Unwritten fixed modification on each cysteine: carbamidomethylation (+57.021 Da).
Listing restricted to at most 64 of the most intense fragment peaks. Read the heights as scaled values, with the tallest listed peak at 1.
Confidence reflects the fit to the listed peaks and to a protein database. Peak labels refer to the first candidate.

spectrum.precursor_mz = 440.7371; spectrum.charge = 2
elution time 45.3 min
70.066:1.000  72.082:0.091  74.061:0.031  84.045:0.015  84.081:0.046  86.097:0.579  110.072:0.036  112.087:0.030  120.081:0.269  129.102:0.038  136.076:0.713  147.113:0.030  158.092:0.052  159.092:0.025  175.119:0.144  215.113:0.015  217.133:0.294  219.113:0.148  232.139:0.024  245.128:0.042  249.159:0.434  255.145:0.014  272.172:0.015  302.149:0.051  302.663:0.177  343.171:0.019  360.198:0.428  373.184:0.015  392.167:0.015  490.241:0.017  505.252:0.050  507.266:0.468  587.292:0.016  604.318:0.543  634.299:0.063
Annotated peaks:
  175.12 y1 +R
  232.14 y2 +G
  360.20 y4 +GA
  507.27 y5 +F
  604.32 y6 +P
  302.66 y6^2
  158.09 y1-NH3
  215.11 y2-NH3
  343.17 y4-NH3
  490.24 y5-NH3
  587.29 y6-NH3
  249.16 a2
  217.13 internal PF-CO
  245.13 internal PF
  302.15 internal PFG
  373.18 internal PFGA
  70.07 P immonium
  86.10 L/I immonium
  112.09 R-NH3 immonium
  120.08 F immonium
  136.08 Y immonium
Possible sequences: {"YIPFGAGR": "almost certain, 99%"}
Modifications: none
Matched intensity: 90%
Bonds covered: 5 of 7
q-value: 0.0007
Observed mass: 879.460 Da

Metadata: The origin of the sample is Arabidopsis thaliana. Recorded for this sample: strain: Col-0; material: roots; treatment: naphthyl acetic acid; dose: 5 µM; time: 3 days after treatment (17 days growth); medium: 0.3x Murashige and Skoog, 1% sucrose, liquid; extract: anti-GFP co-immunoprecipitation of crosslinked microsomes. The peptides come from proteins digested with trypsin. Instrument used: Q Exactive.